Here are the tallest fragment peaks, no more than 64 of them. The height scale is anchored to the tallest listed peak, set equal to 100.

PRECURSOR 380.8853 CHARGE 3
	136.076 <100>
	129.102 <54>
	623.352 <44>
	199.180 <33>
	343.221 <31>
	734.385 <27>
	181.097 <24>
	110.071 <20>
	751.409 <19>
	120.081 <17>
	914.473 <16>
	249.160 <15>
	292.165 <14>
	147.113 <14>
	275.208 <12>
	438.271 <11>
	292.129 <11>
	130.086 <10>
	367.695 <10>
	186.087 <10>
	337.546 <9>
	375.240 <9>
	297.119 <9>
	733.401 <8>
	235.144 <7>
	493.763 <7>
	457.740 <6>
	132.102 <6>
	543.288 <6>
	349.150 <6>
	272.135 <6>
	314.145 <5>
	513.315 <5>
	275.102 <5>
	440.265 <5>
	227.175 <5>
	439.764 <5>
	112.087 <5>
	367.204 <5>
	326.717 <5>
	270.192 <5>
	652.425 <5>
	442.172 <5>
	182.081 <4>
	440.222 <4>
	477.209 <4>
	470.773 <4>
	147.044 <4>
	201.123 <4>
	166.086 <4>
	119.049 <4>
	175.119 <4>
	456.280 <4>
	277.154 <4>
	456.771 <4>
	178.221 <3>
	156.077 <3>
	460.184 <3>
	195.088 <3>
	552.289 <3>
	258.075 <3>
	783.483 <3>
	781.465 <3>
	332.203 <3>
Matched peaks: y1 147.113, y2 275.208, y3 438.271, y5 623.352, y6 751.409, y7 914.473, y7²⁺ 457.740, b2 227.175, y1-H2O 129.102, y1-NH3 130.086, y6-NH3 734.385, y6-NH3²⁺ 367.695, a2 199.180, internal QG 186.087, internal IY-CO 249.160, internal IY 277.154, internal YQ 292.129, internal YK 292.165, internal QGQ 314.145, internal YQG 349.150, internal YQGQ 477.209, immonium Y 136.076
Candidate: IIYQGQYKK - secure, 99%
Mods: none; Error: +0.2 ppm; Explained intensity: 61%; Cleavages seen: 6 of 8; From protein: Integrator complex subunit 10 (INTS10, Q9NVR2); Protein positions: 456-464; Species: Homo sapiens; Precursor neutral mass: 1139.634 Da

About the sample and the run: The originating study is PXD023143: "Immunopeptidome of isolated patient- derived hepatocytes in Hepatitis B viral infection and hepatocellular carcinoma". Sample species: Homo sapiens. The sample: extract: HLA-I bound peptides (immunoprecipitation). The peptides went into the measurement without being digested by a protease. Spectra from Orbitrap Fusion Lumos, fragmentation method HCD.